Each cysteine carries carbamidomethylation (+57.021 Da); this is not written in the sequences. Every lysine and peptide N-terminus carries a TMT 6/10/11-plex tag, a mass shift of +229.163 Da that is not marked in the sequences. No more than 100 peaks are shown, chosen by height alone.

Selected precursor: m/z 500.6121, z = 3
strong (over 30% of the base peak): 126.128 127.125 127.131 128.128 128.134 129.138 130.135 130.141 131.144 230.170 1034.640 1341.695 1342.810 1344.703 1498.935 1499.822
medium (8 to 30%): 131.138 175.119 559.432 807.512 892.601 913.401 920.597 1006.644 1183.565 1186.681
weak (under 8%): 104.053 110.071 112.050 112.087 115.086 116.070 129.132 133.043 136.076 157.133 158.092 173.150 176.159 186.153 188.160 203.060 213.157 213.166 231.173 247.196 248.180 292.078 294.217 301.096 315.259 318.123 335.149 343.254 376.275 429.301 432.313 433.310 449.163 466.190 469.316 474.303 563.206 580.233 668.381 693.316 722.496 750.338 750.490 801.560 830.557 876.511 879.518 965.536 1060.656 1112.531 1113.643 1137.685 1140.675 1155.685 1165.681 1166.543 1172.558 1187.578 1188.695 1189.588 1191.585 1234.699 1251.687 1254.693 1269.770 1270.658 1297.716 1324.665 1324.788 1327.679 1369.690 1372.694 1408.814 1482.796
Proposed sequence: KYGLNMCR (confidence 0.99)
Monoisotopic mass: 1498.8154 Da; Mass error: -0.6 ppm; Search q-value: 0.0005; Source protein: Small ribosomal subunit protein uS14 (RPS29, P62273); Protein positions: 33-40; Species: Homo sapiens; Precursor neutral mass: 1498.814 Da; Order not fixed by the main ion series: none
Fragment ions: 104.053 M immonium | 112.087 R-NH3 immonium | 126.128 reporter ion | 127.125 reporter ion | 127.131 reporter ion | 128.128 reporter ion | 128.134 reporter ion | 129.132 reporter ion | 129.138 reporter ion | 130.135 reporter ion | 130.141 reporter ion | 131.138 reporter ion | 131.144 reporter ion | 133.043 C(cam) immonium | 136.076 Y immonium | 158.092 y_1-NH3 | 175.119 y_1 | 230.170 cleaved tag | 231.173 cleaved tag isotope | 294.217 b_1++ | 318.123 y_2-NH3 | 335.149 y_2 | 449.163 y_3-NH3 | 466.190 y_3 | 559.432 a_1 | 563.206 y_4-NH3 | 580.233 y_4 | 693.316 y_5 | 722.496 a_2 | 750.338 y_6 | 750.490 b_2 | 807.512 b_3 | 892.601 a_4 | 913.401 y_7 | 920.597 b_4 | 1006.644 a_5 | 1034.640 b_5 | 1137.685 a_6 | 1165.681 b_6 | 1499.822 precursor

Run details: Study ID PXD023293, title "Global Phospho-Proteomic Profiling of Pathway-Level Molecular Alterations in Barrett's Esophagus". Sample: Homo sapiens. The sample: material: esophageal biopsy; multiplexed: Barrett's esophagus, paired adjacent normal and non-Barrett's control biopsies. The proteins had been digested by trypsin. Instrument used: Q Exactive HF-X. Fragments with a clear isotope pattern were recalculated as singly charged ions.